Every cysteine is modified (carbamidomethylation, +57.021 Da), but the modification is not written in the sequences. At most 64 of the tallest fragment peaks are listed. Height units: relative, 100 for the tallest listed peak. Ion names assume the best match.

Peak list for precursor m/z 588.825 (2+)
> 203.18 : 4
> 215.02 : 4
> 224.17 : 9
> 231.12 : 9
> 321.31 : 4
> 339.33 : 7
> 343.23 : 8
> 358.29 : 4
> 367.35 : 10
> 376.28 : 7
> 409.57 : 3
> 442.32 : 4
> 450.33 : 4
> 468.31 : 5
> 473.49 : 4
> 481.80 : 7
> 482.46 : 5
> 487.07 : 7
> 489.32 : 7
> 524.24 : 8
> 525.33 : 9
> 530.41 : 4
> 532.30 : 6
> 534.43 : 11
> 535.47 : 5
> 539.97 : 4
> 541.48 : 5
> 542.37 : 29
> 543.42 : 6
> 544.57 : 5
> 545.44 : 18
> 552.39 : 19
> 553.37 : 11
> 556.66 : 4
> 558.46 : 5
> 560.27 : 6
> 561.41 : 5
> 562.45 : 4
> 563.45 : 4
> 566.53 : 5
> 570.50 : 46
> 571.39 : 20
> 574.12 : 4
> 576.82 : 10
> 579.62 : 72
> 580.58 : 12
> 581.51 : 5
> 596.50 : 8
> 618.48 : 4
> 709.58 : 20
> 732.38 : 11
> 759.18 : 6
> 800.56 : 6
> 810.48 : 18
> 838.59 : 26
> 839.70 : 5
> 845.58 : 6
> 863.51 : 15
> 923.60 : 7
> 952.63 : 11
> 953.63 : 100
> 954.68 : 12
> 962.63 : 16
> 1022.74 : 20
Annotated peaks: 367.35 = y3; 482.46 = y4; 596.50 = y5; 709.58 = y6; 838.59 = y7; 953.63 = y8; 545.44 = y9++; 224.17 = b2; 339.33 = b3; 468.31 = b4; 810.48 = b7; 923.60 = b8; 1022.74 = b9; 321.31 = b3-H2O; 450.33 = b4-H2O; 579.62 = precursor-H2O++; 839.70 = y7 13C; 954.68 = y8 13C
Match: SK[Label:13C(6)15N(2)]DEINDLVK[Label:13C(6)15N(2)] - secure
Bonds covered: 9 of 9
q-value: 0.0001
Protein: Pyrroline-5-carboxylate reductase (proC, Q99TZ0)
Position in protein: 142-151
Organism: Staphylococcus aureus
Stretches of unproven order: none

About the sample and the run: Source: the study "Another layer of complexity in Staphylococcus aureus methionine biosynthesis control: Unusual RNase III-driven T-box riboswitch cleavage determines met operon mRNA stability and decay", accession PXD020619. The sample was sourced from Staphylococcus aureus subsp. aureus str. Newman. Protease for the digest: trypsin. Precursors were fragmented using CID. Fragment m/z values are accurate only to about 0.5.